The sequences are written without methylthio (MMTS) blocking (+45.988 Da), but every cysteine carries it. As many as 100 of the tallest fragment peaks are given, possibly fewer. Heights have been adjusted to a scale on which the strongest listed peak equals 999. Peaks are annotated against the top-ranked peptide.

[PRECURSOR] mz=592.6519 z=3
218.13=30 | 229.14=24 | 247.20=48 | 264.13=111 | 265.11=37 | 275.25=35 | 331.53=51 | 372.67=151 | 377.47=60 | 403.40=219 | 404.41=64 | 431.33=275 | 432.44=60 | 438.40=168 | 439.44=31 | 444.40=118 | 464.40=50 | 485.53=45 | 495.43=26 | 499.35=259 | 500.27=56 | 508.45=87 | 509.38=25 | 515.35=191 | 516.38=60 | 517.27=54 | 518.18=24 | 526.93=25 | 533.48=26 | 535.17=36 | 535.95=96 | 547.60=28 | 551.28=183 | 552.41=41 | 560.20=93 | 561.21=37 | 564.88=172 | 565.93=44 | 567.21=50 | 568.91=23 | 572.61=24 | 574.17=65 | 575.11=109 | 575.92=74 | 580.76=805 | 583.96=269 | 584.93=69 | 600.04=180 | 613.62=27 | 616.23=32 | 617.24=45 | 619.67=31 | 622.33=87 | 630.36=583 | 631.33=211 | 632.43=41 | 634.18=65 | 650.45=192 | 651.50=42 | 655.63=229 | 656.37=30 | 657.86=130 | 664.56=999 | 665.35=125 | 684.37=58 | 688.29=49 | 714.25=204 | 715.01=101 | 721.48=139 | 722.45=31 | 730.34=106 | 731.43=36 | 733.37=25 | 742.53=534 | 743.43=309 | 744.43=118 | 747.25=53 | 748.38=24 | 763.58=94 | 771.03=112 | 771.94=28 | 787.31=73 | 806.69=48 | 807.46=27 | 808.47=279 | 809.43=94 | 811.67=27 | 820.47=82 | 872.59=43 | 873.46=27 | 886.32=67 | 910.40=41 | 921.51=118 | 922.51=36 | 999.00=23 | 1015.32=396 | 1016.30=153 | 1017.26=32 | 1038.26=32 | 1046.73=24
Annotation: 218.13 = y2, 444.40 = y4, 508.45 = b9-H2O++, 515.35 = y5, 516.38 = y5 iso1, 535.95 = y10++, 560.20 = b5-H2O, 561.21 = b5-H2O iso1, 564.88 = b10-H2O++, 600.04 = y11++, 622.33 = b11-H2O++, 630.36 = y6, 657.86 = b12-H2O++, 664.56 = y12++, 714.25 = y13++ or b13-H2O++, 742.53 = y14++, 771.03 = b14-H2O++, 872.59 = y8, 873.46 = y8 iso1
Top candidate: EYGVEKPTELDALLAK
Posterior probability: 0.99
Could also be: nothing close
Chemical formula: C80H130N18O27
Calculated mass: 1774.9353 Da
Share of listed intensity explained: 33%
Bond coverage: 9 of 15
Measured neutral mass: 1774.934 Da

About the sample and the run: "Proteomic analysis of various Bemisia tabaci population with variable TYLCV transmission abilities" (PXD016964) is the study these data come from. The sample derives from Bemisia tabaci. Sample details: material: whole adult insects; medium: cotton seedlings. The protease here was trypsin. Note that the instrument was LTQ Orbitrap Velos. Expect fragment mass errors of up to 0.5 m/z.